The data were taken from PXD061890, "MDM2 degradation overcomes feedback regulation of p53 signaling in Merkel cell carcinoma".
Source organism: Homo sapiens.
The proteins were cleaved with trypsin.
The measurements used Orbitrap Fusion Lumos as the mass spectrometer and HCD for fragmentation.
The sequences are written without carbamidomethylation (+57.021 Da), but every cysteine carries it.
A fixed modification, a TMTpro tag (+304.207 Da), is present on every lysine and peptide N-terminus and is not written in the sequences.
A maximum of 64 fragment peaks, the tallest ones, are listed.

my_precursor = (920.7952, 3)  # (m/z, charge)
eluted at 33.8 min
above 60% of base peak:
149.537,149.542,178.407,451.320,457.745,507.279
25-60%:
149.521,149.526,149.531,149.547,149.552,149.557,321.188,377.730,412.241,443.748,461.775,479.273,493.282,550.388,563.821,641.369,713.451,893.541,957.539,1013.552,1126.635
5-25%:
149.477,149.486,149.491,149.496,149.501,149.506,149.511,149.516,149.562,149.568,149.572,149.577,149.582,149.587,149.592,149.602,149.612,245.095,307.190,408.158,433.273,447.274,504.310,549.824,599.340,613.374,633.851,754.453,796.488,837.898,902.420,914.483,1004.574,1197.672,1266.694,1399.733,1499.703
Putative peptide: QAHLCVLASN(+0.98)CDEPM(+15.99)YVK
Chance of being right: 0.95
Close rivals: none
PTMs: deamidation on N10 and oxidation on M15; Mass error: +2.2 ppm; Intensity explained: 52%; Backbone bonds with an ion: 14 of 17; Protein: Small ribosomal subunit protein eS12 (RPS12, P25398); Location: 46-63; Protein's organism: Homo sapiens; Measured neutral mass: 2759.364 Da; Stretches of unproven order: S9-N10, C11-D12, P14-M15
Labelled peaks:
457.745	b5 2+
507.279	b6 2+
451.320	y1
893.541	y5-CH4SO
713.451	y3
957.539	y5
550.388	y2
321.188	b3 2+
641.369	b3
563.821	b7 2+
1126.635	b7
479.273	y5 2+
377.730	b4 2+
1013.552	b6
245.095	int(PM(+15.99))
754.453	b4
1197.672	b8
914.483	b5
599.340	b8 2+
504.310	b2
447.274	y5-CH4SO 2+
837.898	b12 2+
633.851	b9-H2O 2+
433.273	b1
902.420	b13 2+
796.488	y4-CH4SO
408.158	int(PM(+15.99)Y)
613.374	a3
1399.733	b10
1266.694	b9-H2O
1499.703	y10-CH4SO